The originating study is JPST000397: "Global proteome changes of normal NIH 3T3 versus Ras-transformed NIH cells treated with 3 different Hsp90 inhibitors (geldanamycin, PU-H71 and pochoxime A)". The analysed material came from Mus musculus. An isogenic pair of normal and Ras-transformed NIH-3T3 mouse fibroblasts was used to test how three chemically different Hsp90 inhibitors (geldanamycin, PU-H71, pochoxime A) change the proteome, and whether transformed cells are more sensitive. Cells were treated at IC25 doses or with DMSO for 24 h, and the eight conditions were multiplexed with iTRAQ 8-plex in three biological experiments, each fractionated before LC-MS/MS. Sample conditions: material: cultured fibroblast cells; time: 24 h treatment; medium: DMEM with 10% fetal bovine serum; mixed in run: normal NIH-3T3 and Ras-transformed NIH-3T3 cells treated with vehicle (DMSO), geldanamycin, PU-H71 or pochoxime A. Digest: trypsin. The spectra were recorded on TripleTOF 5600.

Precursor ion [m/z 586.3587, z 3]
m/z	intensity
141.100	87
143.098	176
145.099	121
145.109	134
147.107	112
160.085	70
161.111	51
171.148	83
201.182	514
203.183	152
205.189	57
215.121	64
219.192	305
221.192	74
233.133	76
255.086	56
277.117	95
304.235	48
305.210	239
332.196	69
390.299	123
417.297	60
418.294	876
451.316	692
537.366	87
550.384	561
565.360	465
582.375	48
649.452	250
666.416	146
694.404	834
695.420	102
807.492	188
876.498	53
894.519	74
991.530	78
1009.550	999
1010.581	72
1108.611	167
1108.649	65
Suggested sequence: (itraq8)-LFEISDVVVK(itraq8)
Match confidence: 99%
Alternative assignments: none found
Mods: an iTRAQ 8-plex tag on the N-terminus and an iTRAQ 8-plex tag on K10
Theoretical neutral mass: 1756.0596 Da
Cleavages seen: 9 of 9
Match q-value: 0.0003
From protein: Phenylalanine--tRNA ligase beta subunit (Farsb, Q9WUA2)
Labelled peaks: 277.117 [FE internal], 305.210 [intact tag], 390.299 [a1], 418.294 [b1], 451.316 [y1], 537.366 [a2], 550.384 [y2], 565.360 [b2], 649.452 [y3], 666.416 [a3], 694.404 [b3], 807.492 [b4], 894.519 [b5], 991.530 [b6-H2O], 1009.550 [b6], 1108.611 [b7]